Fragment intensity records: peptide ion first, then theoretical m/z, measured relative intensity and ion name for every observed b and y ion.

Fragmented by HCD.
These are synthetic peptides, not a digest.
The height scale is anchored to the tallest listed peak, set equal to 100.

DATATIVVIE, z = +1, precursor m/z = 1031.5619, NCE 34
148.06  5 = y1
187.07  8 = b2
261.14  30 = y2
288.12  41 = b3
359.16  41 = b4
459.28  3 = y4
460.20  100 = b5
573.29  78 = b6
672.36  78 = b7
771.42  14 = b8

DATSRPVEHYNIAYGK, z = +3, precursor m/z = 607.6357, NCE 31
147.11  15 = y1
187.07  16 = b2
204.13  33 = y2
288.12  3 = b3
314.66  1 = b6^2
367.20  26 = y3
428.71  2 = b8^2
438.23  19 = y4
483.25  41 = y8^2
497.24  50 = b9^2
531.25  8 = b5
547.77  3 = y9^2
551.32  10 = y5
578.77  23 = b10^2
597.30  1 = y10^2
635.79  100 = b11^2
645.83  8 = y11^2
665.36  29 = y6
692.34  47 = b12^2
723.88  3 = y12^2
727.37  9 = b7
727.85  51 = b13^2
767.39  17 = y13^2
809.39  13 = b14^2
817.92  46 = y14^2
828.43  42 = y7
837.90  7 = b15^2
853.44  2 = y15^2
856.42  59 = b8
965.48  7 = y8
993.47  12 = b9
1094.53  2 = y9
1156.54  2 = b10
1270.58  1 = b11

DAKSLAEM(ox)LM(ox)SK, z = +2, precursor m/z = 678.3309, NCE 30
147.11  25 = y1
187.07  9 = b2
234.14  21 = y2
315.17  25 = b3
381.18  19 = y3
402.20  40 = b4
494.26  11 = y4
515.28  25 = b5
585.30  72 = y10^2
586.32  13 = b6
620.82  42 = y11^2
641.30  11 = y5
770.34  34 = y6
841.38  60 = y7
862.40  4 = b8
954.46  42 = y8
975.48  4 = b9
1041.50  100 = y9
1122.52  4 = b10
1169.59  4 = y10

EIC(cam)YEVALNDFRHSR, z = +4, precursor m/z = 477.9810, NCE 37
175.12  24 = y1
234.80  1 = y5^3
243.13  6 = b2
262.15  9 = y2
278.16  2 = y4^2
351.69  94 = y5^2
399.21  17 = y3
403.16  15 = b3
409.21  8 = y6^2
466.23  44 = y7^2
522.77  51 = y8^2
558.29  100 = y9^2
566.23  2 = b4
607.82  38 = y10^2
672.34  11 = y11^2
702.38  2 = y5
753.88  3 = y12^2